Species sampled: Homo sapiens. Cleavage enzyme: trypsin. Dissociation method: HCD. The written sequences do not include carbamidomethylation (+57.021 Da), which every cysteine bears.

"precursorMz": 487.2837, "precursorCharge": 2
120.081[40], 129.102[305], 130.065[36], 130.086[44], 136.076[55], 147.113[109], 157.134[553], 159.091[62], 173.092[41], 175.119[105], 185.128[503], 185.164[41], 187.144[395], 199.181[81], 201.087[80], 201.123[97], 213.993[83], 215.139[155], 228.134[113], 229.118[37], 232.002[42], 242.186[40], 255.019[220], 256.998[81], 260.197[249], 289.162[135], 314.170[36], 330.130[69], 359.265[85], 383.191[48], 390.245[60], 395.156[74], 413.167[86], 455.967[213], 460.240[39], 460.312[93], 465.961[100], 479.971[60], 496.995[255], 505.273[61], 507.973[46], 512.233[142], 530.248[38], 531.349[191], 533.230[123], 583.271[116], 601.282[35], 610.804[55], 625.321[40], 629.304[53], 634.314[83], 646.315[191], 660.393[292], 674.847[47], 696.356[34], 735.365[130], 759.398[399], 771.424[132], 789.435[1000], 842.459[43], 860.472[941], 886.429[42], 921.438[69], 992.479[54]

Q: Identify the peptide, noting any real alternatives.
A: IAQ(+0.98)EATVLK [0.99]

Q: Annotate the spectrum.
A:
147.113	y1
260.197	y2
359.265	y3
460.312	y4
531.349	y5
660.393	y6
789.435	y7
860.472	y8
185.128	b2
314.170	b3
129.102	y1-H2O
130.086	y1-NH3
242.186	y2-H2O
771.424	y7-H2O
842.459	y8-H2O
696.356	b7-H2O
157.134	a2
173.092	internal-AT
201.087	internal-AQ(+0.98)
201.123	internal-TV
330.130	internal-AQ(+0.98)E

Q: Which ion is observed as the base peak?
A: m/z: 789.435 | Ion: y7 | Description: the last 7 residues (QEATVLK), charge 1+

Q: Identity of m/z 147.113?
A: Assignment for m/z 147.113: y1, i.e. the last residue (K), charge 1+.